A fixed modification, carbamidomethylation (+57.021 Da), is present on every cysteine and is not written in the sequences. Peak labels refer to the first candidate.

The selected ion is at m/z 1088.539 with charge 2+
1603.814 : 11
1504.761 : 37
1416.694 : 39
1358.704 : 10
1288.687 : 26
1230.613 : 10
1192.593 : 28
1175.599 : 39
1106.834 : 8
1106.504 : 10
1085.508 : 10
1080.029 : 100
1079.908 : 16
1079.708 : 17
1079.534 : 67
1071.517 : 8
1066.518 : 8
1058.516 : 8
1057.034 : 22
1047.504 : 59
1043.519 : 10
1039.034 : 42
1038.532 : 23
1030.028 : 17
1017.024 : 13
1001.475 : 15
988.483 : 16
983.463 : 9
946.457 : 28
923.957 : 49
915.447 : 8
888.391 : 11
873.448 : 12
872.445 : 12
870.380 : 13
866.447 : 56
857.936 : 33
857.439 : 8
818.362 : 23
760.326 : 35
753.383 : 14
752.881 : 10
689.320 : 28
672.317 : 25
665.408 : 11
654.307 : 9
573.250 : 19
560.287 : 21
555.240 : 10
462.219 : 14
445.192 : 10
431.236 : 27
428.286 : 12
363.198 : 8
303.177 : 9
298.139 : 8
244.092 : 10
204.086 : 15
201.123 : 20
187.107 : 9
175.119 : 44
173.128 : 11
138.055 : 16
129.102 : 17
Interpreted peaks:
| m/z | ion |
|---|---|
| 1080.029 | p-NH3++ |
| 1079.534 | p-H2O++ |
| 1047.504 | y8 |
| 866.447 | y14++ |
| 923.957 | y15++ |
| 175.119 | y1 |
| 1175.599 | y9 |
| 1504.761 | y12 |
| 857.936 | y14-NH3++ |
| 689.320 | y5 |
| 946.457 | y7 |
| 431.236 | y3 |
| 1288.687 | y10 |
| 672.317 | b6 |
| 818.362 | y6 |
| 201.123 | b2 |
| 573.250 | b5 |
| 988.483 | y16++ |
| 1001.475 | b9 |
| 753.383 | y12++ 13C |
| 870.380 | b8-H2O |
| 888.391 | b8 |
| 1603.814 | y13 |
| 173.128 | a2 |
| 445.192 | b4 |
| 555.240 | b5-H2O |
| 1230.613 | b11 |
| 244.092 | int(DQ) |
| 752.881 | y12++ |
| 1358.704 | b12 |
| 303.177 | y2 |
| 187.107 | int(VS) |
| 654.307 | b6-H2O |
| 983.463 | b9-H2O |
| 915.447 | y15-NH3++ |
| 857.439 | y14-H2O++ |
Possible peptides:
1) SLEDQVSELKTKEEEQQR (prob. 99%)
Modifications: none
Share of listed intensity explained: 66%
Bonds covered: 14 of 17
Protein match: Myosin-8 (MYH8, P13535)
Position in protein: 1254-1271
Species: Homo sapiens
Measured neutral mass: 2175.063 Da
Order not shown by the fragments: S1-L2, S7-E8

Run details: The sample comes from Homo sapiens. Digestion enzyme: trypsin. Tandem mass spectra were obtained by HCD.